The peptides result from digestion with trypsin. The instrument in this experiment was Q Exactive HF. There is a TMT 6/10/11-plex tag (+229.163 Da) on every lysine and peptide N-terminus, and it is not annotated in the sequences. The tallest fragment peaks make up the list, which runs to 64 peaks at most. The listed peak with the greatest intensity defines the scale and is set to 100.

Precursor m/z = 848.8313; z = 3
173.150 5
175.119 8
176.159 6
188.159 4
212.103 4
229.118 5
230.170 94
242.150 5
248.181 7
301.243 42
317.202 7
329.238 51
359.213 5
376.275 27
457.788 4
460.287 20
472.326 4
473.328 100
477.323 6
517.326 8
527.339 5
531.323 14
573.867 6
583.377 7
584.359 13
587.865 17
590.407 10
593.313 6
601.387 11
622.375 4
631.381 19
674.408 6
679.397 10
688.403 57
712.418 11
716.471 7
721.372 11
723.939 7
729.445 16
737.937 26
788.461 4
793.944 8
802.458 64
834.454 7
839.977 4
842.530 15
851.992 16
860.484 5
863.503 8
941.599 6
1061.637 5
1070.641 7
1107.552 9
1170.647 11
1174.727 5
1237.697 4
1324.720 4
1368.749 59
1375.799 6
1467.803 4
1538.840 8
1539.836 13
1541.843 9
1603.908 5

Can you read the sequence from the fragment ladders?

Precursor m/z 848.8313, charge 3+, neutral mass 2543.472 Da.

y-ion ladder, read starting at the C-terminus, from H2O plus a proton (19.018):
y1 376.275: +357.257 = K(+229.16)
y2 473.328: +97.053 = P
y3 601.387: +128.059 = Q
y4 729.445: +128.058 = Q
y5 842.530: +113.085 = L/I
y6 941.599: +99.069 = V
y7 1070.641: +129.042 = E
Mass difference, last y ion to MH+: 1473.84 = unidentified residues

b ladder, read from the N-terminal end, beginning with a proton (1.007):
b1 359.213: +358.206 = E with the terminal +229.16
b2 716.471: +357.258 = K(+229.16)
b? 1061.637: +345.166 = unidentified residues
b? 1174.727: +113.090 = L/I
b? 1375.799: +201.072 = a gap that fits N + S (order open)
b? 1603.908: +228.109 = a gap that fits D + L/I, or E + V, or M + P (order open)

b 1375.799 plus y 1070.641 differs from the neutral mass plus two protons by 99.05 = V

What the steps support is EK[345.166]L[201.072]VEVLQQPK; they leave the rest open. I and L are not distinguished.

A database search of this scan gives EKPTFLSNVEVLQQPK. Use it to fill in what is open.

PTF accounts for the 345.166 gap (calc. 345.169).
SN accounts for the 201.072 gap (calc. 201.075).
Total: 2543.493 Da calculated, 2543.472 Da from the precursor.

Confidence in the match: secure
What each peak is:
| m/z | ion |
|---|---|
| 376.275 | y1 |
| 473.328 | y2 |
| 601.387 | y3 |
| 729.445 | y4 |
| 842.530 | y5 |
| 941.599 | y6 |
| 1070.641 | y7 |
| 359.213 | b1 |
| 716.471 | b2 |
| 457.788 | b4 2+ |
| 1061.637 | b5 |
| 531.323 | b5 2+ |
| 1174.727 | b6 |
| 587.865 | b6 2+ |
| 631.381 | b7 2+ |
| 1375.799 | b8 |
| 688.403 | b8 2+ |
| 737.937 | b9 2+ |
| 1603.908 | b10 |
| 802.458 | b10 2+ |
| 851.992 | b11 2+ |
| 583.377 | y3-H2O |
| 584.359 | y3-NH3 |
| 712.418 | y4-NH3 |
| 622.375 | b7-H2O 2+ |
| 679.397 | b8-H2O 2+ |
| 793.944 | b10-NH3 2+ |
| 229.118 | int(VE) |
| 242.150 | int(LQ) |
| 230.170 | intact tag |